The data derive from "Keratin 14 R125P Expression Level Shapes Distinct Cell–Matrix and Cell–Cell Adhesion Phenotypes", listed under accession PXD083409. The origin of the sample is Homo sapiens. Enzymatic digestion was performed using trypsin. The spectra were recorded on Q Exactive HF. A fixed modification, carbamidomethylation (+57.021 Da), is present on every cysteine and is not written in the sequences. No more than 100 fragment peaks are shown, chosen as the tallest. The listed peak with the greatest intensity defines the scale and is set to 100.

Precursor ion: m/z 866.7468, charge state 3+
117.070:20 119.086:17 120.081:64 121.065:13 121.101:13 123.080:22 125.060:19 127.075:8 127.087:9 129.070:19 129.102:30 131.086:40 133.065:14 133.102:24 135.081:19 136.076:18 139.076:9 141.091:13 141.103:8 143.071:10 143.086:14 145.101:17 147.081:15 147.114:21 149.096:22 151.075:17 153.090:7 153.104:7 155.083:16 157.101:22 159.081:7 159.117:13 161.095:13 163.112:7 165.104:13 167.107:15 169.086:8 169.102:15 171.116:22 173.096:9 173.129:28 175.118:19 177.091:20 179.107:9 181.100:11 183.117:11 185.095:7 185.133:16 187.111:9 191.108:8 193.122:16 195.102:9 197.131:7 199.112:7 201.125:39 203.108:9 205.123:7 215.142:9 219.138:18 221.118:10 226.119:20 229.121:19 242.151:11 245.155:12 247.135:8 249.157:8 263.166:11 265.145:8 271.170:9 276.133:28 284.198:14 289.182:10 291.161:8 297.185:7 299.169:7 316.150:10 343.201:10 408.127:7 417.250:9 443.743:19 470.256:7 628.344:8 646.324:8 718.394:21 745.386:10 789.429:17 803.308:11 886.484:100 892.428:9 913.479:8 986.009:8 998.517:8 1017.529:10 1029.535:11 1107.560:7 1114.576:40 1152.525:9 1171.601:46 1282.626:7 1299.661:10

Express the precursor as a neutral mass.
The neutral mass is 2597.219 Da, from (m/z − 1.00728) × 3.

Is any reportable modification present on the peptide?
Yes, it is modified: oxidation on M7.

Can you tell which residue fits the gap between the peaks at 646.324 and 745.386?
Spacing 99.062 -> valine (V), residue mass 99.068.

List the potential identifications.
1) FQLQEVM[+15.9949]MEFQGPMPAGMLIER	very likely
2) FQLQEVMM[+15.9949]EFQGPMPAGMLIER	long shot
The site of the modification is ambiguous.

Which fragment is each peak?
mz,ion
886.484,y8
120.081,imm F
1171.601,y11
1114.576,y10
276.133,b2
718.394,y6
226.119,int. PAG
443.743,y8^2
175.118,y1
789.429,y7
1017.529,y9
1299.661,y12
745.386,b6
417.250,y3
1152.525,b9
892.428,b7
646.324,b5
408.127,int. M[+15.9949]ME
1282.626,y12-NH3

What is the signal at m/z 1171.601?
m/z 1171.601 is identified as y11, representing the last 11 residues (GPMPAGMLIER), charge 1+.

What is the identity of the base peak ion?
The m/z 886.484 peak is y8, meaning the last 8 residues (PAGMLIER), charge 1+.